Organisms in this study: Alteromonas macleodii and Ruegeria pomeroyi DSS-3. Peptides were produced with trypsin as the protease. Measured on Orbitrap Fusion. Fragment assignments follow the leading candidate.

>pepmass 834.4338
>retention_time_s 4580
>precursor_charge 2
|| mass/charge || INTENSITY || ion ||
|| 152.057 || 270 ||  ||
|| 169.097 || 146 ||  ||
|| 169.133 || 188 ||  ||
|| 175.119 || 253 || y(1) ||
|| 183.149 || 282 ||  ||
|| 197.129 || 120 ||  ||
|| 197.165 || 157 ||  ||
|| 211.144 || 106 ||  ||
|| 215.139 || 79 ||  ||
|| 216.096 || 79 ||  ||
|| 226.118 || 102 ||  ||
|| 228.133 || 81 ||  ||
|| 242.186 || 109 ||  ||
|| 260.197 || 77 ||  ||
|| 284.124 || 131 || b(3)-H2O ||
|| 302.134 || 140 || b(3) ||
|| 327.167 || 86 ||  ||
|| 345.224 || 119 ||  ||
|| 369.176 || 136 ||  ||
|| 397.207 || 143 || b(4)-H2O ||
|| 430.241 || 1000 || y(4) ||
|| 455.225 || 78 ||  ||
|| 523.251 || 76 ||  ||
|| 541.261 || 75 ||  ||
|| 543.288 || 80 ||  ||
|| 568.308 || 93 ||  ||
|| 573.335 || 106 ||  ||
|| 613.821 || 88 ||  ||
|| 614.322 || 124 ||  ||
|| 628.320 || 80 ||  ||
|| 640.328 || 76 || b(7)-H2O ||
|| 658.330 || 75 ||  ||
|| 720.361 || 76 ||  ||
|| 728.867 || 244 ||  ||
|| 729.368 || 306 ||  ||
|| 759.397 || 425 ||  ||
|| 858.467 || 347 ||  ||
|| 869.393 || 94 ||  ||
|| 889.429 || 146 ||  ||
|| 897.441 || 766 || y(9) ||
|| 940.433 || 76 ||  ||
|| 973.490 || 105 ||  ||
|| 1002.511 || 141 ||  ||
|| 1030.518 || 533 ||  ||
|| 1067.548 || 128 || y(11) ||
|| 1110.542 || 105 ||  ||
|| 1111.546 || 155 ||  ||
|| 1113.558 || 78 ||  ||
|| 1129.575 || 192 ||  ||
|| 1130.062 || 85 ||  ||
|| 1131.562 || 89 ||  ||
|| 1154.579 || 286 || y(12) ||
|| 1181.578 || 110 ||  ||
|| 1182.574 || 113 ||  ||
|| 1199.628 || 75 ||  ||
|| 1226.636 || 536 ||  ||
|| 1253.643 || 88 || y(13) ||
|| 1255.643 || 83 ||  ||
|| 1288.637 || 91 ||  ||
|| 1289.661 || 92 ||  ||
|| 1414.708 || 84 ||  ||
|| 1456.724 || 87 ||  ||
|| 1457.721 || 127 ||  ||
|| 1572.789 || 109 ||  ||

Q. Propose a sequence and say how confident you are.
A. EATLVSGLPPTGDPGTR, 0.99
Likely interfering peptide: KISYINAHGTSTPVGDVGEVEAVR (3+), giving b(2) 242.19, y(3) 345.22, y(5) 573.34, y(7) 759.40, y(8) 858.47, y(9) 973.49, y(10) 1030.52, y(12) 1226.64, y(14) 1414.71, y(16) 1572.79